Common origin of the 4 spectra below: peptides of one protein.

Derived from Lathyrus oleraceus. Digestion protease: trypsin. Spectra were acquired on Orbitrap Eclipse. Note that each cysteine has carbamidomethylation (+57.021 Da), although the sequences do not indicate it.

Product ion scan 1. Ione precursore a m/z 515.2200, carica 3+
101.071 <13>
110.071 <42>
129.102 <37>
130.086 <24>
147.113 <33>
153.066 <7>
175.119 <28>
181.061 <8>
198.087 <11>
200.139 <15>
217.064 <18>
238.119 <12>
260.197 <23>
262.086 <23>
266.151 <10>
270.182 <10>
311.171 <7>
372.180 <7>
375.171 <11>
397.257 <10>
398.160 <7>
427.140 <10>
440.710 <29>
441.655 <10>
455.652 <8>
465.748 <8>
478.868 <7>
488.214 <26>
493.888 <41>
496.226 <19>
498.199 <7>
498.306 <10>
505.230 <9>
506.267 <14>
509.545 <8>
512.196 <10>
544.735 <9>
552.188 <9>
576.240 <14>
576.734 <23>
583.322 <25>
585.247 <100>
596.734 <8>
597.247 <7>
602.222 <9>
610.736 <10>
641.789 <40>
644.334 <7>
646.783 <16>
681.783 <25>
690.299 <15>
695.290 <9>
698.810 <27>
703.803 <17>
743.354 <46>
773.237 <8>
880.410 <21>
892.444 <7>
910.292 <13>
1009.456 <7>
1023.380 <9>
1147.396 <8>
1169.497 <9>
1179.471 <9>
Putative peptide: M[+15.9949]NICEHCGEHLK
Probability correct: 0.99
Ions assigned:
ion	m/z
y9²⁺	585.25
y6	743.35
immonium H	110.07
p-CH4SO³⁺	493.89
y10²⁺	641.79
y1-H2O	129.10
y1	147.11
y7²⁺	440.71
y11²⁺	698.81
y5	583.32
y1-NH3	130.09
b2	262.09
y9-NH3²⁺	576.73
y2	260.20
y7	880.41
y8-H2O²⁺	496.23
y11-NH3²⁺	690.30
y9-H2O²⁺	576.24
b2-CH4SO	198.09
b3	375.17
y3	397.26
internal-CEH	427.14
y8²⁺	505.23
y9	1169.50
b9	1147.40
p-NH3³⁺	509.55
y8	1009.46
b3-CH4SO	311.17
y6²⁺	372.18

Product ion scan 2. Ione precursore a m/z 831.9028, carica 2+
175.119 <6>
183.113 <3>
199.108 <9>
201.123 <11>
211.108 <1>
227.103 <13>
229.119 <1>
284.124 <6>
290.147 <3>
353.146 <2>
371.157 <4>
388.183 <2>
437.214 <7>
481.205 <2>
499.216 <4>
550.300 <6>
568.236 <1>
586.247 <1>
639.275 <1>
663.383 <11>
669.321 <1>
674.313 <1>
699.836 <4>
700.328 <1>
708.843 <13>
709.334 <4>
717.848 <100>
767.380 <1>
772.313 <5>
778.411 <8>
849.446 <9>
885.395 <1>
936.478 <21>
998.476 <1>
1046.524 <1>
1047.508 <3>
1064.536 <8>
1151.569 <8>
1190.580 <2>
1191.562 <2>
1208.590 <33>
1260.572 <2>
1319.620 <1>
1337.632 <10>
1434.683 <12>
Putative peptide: EVPEGSQSADLLFDR
Probability correct: 0.99
Ions assigned:
ion	m/z
y13²⁺	717.85
y11	1208.59
y8	936.48
internal-PE	227.10
y13-H2O²⁺	708.84
y13	1434.68
a2	201.12
y5	663.38
y12	1337.63
internal-PE-CO	199.11
y7	849.45
y9	1064.54
y10	1151.57
y6	778.41
y3	437.21
internal-PEG	284.12
y1	175.12
y4	550.30
y13-NH3²⁺	709.33
internal-PEGS	371.16
internal-PEGSQ	499.22
y2	290.15
y9-NH3	1047.51
y11-H2O	1190.58
y11-NH3	1191.56
internal-PEGSQS	586.25
y12-H2O	1319.62
b2	229.12
y14²⁺	767.38
y9-H2O	1046.52
b9	885.40
y12²⁺	669.32
b2-H2O	211.11

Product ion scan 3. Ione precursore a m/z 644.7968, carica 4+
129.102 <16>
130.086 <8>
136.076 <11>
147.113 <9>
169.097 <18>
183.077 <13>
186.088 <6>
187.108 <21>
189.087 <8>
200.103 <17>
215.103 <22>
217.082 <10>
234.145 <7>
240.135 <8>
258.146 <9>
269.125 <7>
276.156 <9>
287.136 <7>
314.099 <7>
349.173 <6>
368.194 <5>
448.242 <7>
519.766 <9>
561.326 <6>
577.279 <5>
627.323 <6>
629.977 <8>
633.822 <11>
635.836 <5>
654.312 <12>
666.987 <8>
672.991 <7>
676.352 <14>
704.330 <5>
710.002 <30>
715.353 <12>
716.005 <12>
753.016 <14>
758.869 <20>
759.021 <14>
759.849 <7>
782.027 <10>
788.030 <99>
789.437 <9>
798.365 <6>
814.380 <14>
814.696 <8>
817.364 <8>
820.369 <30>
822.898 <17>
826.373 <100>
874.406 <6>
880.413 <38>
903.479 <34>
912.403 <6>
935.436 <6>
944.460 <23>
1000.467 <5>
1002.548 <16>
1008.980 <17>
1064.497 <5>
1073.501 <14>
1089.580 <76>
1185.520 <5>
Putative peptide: VDSEEEKDQSYIDRLDSYQEK
Probability correct: 0.99
Ions assigned:
ion	m/z
y20³⁺	826.37
y19³⁺	788.03
y14²⁺	880.41
y15²⁺	944.46
b2	215.10
a2	187.11
y12²⁺	758.87
y16²⁺	1008.98
y13²⁺	822.90
y1-H2O	129.10
y17²⁺	1073.50
y18³⁺	759.02
y13-NH3²⁺	814.38
y5	654.31
y17³⁺	716.01
y11²⁺	715.35
y10²⁺	633.82
immonium Y	136.08
internal-SE	217.08
y2-H2O	258.15
y1	147.11
y8²⁺	519.77
y2	276.16
y15³⁺	629.98
b7	817.36
y1-NH3	130.09
internal-SE-CO	189.09
y16³⁺	672.99
y9²⁺	577.28
y17-H2O²⁺	1064.50
y16-NH3²⁺	1000.47

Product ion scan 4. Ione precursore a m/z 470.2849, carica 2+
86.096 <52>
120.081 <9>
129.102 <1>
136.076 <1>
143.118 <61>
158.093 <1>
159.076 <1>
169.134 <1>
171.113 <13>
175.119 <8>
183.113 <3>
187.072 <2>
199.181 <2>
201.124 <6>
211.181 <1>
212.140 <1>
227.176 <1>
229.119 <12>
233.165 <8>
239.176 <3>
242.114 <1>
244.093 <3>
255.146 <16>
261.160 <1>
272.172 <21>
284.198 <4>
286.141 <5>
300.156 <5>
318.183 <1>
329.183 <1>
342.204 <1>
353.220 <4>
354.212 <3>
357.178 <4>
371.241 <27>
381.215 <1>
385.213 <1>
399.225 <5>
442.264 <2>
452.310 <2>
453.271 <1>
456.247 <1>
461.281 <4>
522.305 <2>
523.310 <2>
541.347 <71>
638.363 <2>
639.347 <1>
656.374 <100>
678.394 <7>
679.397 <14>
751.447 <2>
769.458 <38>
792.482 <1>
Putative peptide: GLLDAVVPR
Probability correct: 0.99
Ions assigned:
ion	m/z
y6	656.37
y5	541.35
a2	143.12
immonium L/I	86.10
y7	769.46
y3	371.24
y2	272.17
y2-NH3	255.15
b2	171.11
internal-LD	229.12
y1	175.12
internal-LD-CO	201.12
internal-LDA	300.16
internal-DAV	286.14
b4	399.23
p-H2O²⁺	461.28
b3	284.20
y3-NH3	354.21
y7-H2O	751.45
y6-H2O	638.36
internal-LL-CO	199.18
internal-DA	187.07
internal-LLD	342.20
b4-H2O	381.22
internal-LL	227.18
internal-DA-CO	159.08
y1-NH3	158.09
y6-NH3	639.35

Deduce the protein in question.
Acetyl-coenzyme A carboxylase carboxyl transferase subunit beta, chloroplastic (accD, P18823, Pisum sativum).

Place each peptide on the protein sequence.
MNICEHCGEHLK (246-257), VDSEEEKDQSYIDRLDSYQEK (328-348), EVPEGSQSADLLFDR (547-561), GLLDAVVPR (562-570).

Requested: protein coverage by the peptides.
Together they cover 57 out of 590 residues (10%).